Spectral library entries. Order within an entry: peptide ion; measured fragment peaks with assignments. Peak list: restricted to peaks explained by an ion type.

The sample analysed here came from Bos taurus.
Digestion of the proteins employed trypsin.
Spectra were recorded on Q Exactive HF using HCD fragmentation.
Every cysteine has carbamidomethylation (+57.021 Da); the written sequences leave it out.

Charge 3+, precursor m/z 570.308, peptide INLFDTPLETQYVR
[120.08, 999] "immonium F"
[136.07, 55] "immonium Y"
[175.12, 209] "y1"
[200.14, 206] "a2"
[211.11, 76] "b2-NH3"
[228.13, 364] "b2"
[274.19, 62] "y2"
[341.22, 84] "b3"
[375.20, 159] "int(NLF)"
[437.25, 188] "y3"
[494.27, 64] "y8-H2O^2+"
[548.28, 65] "y4-NH3"
[565.31, 133] "y4"
[603.31, 45] "b5"
[666.35, 366] "y5"
[686.35, 58] "b6-H2O"
[704.36, 97] "b6"
[777.38, 136] "y6-H2O"
[795.40, 393] "y6"
[890.47, 46] "y7-H2O"
[908.48, 152] "y7"
[987.52, 71] "y8-H2O"
[1005.54, 143] "y8"
How sure: fairly high, 90%

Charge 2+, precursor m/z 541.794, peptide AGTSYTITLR
[136.08, 999] "immonium Y"
[175.12, 755] "y1"
[212.10, 364] "b3-H2O"
[288.20, 492] "y2"
[299.13, 129] "b4-H2O"
[389.25, 236] "y3"
[497.27, 119] "y9-H2O^2+"
[502.33, 324] "y4"
[603.38, 828] "y5"
[766.44, 770] "y6"
[853.48, 492] "y7"
How sure: high, 99%

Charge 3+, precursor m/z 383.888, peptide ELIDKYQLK
[129.10, 875] "y1-H2O"
[130.09, 316] "y1-NH3"
[136.08, 351] "immonium Y"
[147.11, 765] "y1"
[215.14, 493] "a2"
[225.12, 108] "b2-H2O"
[260.20, 341] "y2"
[331.70, 272] "y5-NH3^2+"
[340.21, 227] "y5^2+"
[371.23, 244] "y3-NH3"
[388.25, 175] "y3"
[389.21, 208] "y6-NH3^2+"
[397.72, 839] "y6^2+"
[454.26, 307] "y7^2+"
[535.25, 114] "int(DKYQ)"
[551.32, 999] "y4"
[679.41, 369] "y5"
[794.44, 872] "y6"
How sure: high, 99%